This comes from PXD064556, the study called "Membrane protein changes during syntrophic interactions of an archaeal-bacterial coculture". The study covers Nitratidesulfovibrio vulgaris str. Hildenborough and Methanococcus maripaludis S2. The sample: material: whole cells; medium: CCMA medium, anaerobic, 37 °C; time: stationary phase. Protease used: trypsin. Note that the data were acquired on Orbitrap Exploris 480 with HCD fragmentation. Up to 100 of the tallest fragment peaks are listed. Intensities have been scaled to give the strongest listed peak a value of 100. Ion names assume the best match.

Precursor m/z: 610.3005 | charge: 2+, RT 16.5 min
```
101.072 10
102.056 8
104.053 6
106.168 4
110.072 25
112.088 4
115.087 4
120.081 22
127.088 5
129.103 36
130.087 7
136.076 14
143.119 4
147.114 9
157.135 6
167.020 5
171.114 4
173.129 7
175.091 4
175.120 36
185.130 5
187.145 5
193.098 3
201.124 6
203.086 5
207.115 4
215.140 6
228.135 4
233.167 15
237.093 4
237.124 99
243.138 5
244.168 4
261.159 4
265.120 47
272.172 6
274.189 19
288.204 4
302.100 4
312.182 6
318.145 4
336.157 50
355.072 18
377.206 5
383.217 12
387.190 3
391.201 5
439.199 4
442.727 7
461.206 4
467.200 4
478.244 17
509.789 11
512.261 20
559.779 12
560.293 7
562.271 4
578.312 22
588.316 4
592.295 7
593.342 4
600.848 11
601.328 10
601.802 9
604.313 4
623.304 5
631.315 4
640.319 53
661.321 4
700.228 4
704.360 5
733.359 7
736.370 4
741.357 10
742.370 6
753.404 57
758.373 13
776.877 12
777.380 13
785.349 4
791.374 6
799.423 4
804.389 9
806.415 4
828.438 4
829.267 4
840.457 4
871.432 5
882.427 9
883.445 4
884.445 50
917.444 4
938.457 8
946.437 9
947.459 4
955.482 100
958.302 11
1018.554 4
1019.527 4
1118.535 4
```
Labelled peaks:
955.48  y8+
237.12  a2+
753.40  y6+
640.32  y5+
336.16  b3+
884.45  y7+
265.12  b2+
175.12  y1+
110.07  H immonium
512.26  y4+
478.24  y8++
136.08  Y immonium
559.78  y9++
383.22  y3+
101.07  Q immonium
938.46  y8-NH3+
102.06  E immonium
442.73  y7++
104.05  M immonium
312.18  y2+
203.09  internal-AM
377.21  y6++
318.15  b3-H2O+
467.20  b4+
175.09  internal-AM-CO
562.27  b5-H2O+
112.09  R-NH3 immonium
Putative peptide: TYAMLQEAHR
Probability: 99%
Mods: none
Molecular formula: C52H82N16O16S
Precursor error: +4.0 ppm
Intensity explained: 56%
Observed mass: 1218.586 Da